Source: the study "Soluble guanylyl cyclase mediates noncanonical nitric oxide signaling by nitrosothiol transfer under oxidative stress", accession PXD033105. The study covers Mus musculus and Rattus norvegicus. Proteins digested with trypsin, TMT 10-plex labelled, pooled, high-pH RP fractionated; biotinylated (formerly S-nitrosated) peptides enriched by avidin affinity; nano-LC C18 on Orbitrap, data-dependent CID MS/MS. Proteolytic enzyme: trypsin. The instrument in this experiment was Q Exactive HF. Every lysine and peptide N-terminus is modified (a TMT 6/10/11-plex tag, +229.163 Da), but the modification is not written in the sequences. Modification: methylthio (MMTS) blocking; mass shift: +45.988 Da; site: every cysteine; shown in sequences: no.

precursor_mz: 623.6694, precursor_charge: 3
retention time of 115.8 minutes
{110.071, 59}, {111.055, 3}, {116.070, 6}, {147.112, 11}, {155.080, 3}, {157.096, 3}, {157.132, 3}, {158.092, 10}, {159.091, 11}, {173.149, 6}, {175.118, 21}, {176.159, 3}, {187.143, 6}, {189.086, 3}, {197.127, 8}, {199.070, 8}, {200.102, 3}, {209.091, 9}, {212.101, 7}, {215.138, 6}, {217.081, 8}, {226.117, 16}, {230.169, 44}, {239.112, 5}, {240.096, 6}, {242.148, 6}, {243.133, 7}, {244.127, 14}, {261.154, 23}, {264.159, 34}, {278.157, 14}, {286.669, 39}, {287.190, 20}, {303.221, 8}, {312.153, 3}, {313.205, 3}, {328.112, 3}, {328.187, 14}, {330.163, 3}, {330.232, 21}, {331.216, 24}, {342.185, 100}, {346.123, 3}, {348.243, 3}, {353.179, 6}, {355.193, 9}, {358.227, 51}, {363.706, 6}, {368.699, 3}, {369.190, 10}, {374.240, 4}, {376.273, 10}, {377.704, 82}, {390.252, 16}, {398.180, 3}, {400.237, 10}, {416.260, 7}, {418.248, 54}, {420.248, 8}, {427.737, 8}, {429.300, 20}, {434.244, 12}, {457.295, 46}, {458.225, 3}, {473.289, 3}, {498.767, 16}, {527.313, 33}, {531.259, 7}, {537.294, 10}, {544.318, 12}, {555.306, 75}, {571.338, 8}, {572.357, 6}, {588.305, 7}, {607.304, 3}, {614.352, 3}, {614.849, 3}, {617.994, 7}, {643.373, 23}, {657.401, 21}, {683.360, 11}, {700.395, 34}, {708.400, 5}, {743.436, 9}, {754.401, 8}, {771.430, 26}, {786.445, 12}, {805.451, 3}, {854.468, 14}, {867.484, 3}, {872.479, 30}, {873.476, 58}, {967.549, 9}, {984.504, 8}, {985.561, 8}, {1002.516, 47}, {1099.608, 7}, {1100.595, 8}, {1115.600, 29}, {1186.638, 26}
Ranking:
1) TSHQALESELQQLR - 99%
Molecular formula: C76[13C]4H134N23[15N]O27 | Observed mass: 1867.986 Da
Peak assignments: 110.071 = imm(H); 158.092 = y1-17; 175.118 = y1; 189.086 = internal ES-28; 199.070 = internal ES-18; 200.102 = internal QA; 215.138 = internal LE-28; 217.081 = internal ES; 230.169 = intact tag; 242.148 = internal LQ; 243.133 = internal LE; 278.157 = b3^2+; 303.221 = a1; 312.153 = internal LES-18; 328.112 = internal ESE-18; 330.163 = internal LES; 331.216 = b1; 342.185 = b4^2+; 346.123 = internal ESE; 368.699 = b5-18^2+; 369.190 = b5-17^2+; 377.704 = b5^2+; 390.252 = a2; 400.237 = b2-18; 416.260 = y3; 418.248 = b2; 434.244 = b6^2+; 458.225 = internal SELQ; 498.767 = b7^2+; 527.313 = a3; 537.294 = b3-18; 544.318 = y4; 555.306 = b3; 617.994 = precursor-17^3+; 657.401 = y5; 683.360 = b4; 754.401 = b5; 786.445 = y6; 867.484 = b6; 873.476 = y7; 984.504 = y8-18; 1002.516 = y8; 1115.600 = y9; 1186.638 = y10